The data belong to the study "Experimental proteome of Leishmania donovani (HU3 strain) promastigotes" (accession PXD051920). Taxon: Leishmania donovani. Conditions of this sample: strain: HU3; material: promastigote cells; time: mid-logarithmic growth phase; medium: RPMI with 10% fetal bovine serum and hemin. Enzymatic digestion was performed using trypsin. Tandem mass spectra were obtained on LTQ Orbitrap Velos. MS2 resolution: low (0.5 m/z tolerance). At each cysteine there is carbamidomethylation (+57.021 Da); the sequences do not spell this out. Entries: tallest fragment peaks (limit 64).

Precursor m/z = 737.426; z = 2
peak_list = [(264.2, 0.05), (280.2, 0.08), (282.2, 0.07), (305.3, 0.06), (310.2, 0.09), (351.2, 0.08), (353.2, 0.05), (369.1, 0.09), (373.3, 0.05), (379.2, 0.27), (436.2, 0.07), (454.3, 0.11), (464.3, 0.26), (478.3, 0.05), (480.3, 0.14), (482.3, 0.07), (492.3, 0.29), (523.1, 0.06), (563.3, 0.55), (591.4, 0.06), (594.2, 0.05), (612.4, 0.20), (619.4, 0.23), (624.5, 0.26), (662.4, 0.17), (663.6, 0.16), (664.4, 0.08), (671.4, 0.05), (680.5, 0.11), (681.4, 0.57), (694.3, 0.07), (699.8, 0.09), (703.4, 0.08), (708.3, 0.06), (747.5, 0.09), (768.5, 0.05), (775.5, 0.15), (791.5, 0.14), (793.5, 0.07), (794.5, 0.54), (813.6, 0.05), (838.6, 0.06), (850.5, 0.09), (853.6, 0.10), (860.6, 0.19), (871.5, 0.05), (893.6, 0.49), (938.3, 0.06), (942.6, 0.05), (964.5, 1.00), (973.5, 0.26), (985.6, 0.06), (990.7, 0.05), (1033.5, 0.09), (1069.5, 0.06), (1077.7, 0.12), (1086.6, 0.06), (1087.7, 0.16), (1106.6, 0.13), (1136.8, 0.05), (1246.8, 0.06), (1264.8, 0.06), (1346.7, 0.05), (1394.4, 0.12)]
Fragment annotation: 310.2 y2 +YK; 480.3 y4 +GI; 681.4 y7 +GGS; 794.5 y8 +I; 893.6 y9 +V; 964.5 y10 +A; 1077.7 y11 +I; 680.5 b7; 793.5 b8 +I; 850.5 b9 +G; 379.2 b4-H2O; 492.3 b5-H2O; 563.3 b6-H2O; 662.4 b7-H2O; 775.5 b8-H2O; 1033.5 b12-H2O; 482.3 a5; 1136.8 a13; 624.5 y6 or y13²⁺
What it could be:
1. EPVAIAVIGGSGIYK	confident, 99%
Elemental formula: C68H112N16O20 | Calculated mass: 1472.8239 Da | Matched intensity: 56% | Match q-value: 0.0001 | Measured neutral mass: 1472.837 Da | Order not shown by the fragments: E1-A4, G10-S11, G12-I13, Y14-K15